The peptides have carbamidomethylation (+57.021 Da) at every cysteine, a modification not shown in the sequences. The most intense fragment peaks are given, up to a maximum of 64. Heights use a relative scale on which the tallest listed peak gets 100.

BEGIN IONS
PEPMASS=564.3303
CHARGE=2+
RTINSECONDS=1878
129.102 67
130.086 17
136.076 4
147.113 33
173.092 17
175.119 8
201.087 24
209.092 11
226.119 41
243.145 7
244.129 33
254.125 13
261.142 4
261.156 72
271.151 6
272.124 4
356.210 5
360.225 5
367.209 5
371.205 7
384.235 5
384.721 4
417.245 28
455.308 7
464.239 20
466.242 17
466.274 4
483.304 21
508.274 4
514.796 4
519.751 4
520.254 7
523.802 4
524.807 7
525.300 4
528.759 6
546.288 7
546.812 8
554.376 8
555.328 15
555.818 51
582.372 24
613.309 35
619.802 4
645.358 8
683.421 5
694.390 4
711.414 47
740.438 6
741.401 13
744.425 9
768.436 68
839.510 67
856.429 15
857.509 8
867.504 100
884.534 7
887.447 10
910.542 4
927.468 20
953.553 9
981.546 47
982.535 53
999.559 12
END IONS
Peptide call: NRIVVEGVNK
Estimated probability: 99%
Chemical formula: C48H86N16O15; Intensity explained: 68%; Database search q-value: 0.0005; Precursor neutral mass: 1126.646 Da
Peak assignments:
867.504	b8
261.156	y2
768.436	b7
839.510	a8
129.102	y1-H2O
555.818	p-NH3++
711.414	b6
981.546	b9
147.113	y1
244.129	y2-NH3
417.245	y4
582.372	b5
483.304	b4
130.086	y1-NH3
555.328	p-H2O++
254.125	b2-NH3
953.553	a9
744.425	y7
857.509	y8
645.358	y6
554.376	a5
546.288	y5
243.145	y2-H2O
455.308	a4
271.151	b2
740.438	a7
367.209	b3-NH3
683.421	a6
356.210	b6++
384.235	b3
360.225	y3
466.274	b4-NH3
384.721	b7++
694.390	b6-NH3
Probable second peptide in the scan: AEADKFYQR, 2+, precursor 564.28. Ions: y1 175.119, b2 201.087, b3 272.124, y3 466.242, y4 613.309, y5 741.401, y6 856.429, y7 927.468

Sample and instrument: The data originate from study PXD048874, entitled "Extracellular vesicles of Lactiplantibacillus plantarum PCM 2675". Sample conditions: organism: Lactiplantibacillus plantarum; strain: PCM 2675; material: extracellular vesicles; medium: MRS agar. Protease for the digest: trypsin. The peptides were measured on Q Exactive HF.